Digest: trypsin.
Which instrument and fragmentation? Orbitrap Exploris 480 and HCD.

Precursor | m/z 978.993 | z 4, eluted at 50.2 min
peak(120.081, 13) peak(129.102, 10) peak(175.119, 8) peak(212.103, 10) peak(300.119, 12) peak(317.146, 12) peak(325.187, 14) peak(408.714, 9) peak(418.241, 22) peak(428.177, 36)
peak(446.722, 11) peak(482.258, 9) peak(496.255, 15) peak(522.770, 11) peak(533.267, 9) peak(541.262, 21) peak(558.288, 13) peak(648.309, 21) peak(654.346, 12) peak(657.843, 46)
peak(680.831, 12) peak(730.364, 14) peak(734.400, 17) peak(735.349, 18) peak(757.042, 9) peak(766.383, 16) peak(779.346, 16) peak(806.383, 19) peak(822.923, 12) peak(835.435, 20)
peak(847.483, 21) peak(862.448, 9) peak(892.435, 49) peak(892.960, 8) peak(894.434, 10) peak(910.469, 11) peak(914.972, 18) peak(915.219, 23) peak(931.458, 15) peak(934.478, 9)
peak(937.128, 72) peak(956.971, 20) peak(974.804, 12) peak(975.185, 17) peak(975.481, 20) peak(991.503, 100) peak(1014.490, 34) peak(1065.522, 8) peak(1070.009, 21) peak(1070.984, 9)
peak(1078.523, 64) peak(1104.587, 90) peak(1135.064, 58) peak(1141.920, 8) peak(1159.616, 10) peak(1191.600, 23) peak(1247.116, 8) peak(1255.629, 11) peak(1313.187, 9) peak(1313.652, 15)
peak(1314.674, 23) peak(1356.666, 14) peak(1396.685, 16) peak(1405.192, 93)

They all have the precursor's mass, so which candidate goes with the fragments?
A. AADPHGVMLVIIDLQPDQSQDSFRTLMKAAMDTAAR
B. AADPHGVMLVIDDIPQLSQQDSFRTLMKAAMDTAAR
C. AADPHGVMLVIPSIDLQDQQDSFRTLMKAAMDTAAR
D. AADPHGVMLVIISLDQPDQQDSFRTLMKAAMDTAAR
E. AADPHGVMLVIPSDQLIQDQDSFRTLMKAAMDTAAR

E, that is, AADPHGVMLVIPSDQLIQDQDSFRTLMKAAMDTAAR. Number of matched b and y ions: 20 for A, 20 for B, 22 for C, 21 for D and 27 for E.

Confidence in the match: high
Annotation: {"y1+": 175.119, "y4+": 418.241, "y5+": 533.267, "y7+": 735.349, "y8+": 806.383, "y9+": 934.478, "y10+": 1065.522, "y15++": 835.435, "y17++": 956.971, "y18++": 1014.490, "y19++": 1078.523, "y20++": 1135.064, "y20+++": 757.042, "y21++": 1191.600, "y22++": 1255.629, "y24++": 1356.666, "y25++": 1405.192, "y25+++": 937.128, "b7+": 648.309, "b8+": 779.346, "b9+": 892.435, "b9++": 446.722, "b10+": 991.503, "b10++": 496.255, "b11+": 1104.587, "b15++": 766.383, "b16++": 822.923, "y19-NH3++": 1070.009, "y22-NH3++": 1247.116, "y25-NH3++": 1396.685, "PSD internal": 300.119, "PSDQ internal": 428.177, "PSDQL internal": 541.262, "PSDQLI internal": 654.346, "imm. F": 120.081}